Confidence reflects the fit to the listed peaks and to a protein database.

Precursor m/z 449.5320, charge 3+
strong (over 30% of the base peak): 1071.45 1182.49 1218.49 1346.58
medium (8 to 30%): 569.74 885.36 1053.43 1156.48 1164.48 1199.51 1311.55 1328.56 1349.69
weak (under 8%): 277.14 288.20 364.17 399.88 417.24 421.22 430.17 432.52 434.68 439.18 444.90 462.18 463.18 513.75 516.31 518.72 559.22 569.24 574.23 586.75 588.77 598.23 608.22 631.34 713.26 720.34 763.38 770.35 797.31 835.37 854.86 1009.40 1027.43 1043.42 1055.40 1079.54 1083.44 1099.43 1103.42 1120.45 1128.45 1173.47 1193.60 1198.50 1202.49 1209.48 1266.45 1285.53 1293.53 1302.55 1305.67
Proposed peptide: no confident match
Measured neutral mass: 1345.574 Da

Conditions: The biological source of the sample is Homo sapiens. Experimental condition: strain: Caco-2; material: cells. The peptides come from proteins digested with trypsin. Acquisition was done on Q Exactive. Multiply charged fragments may be listed at their singly charged m/z, since the data were charge-deconvoluted.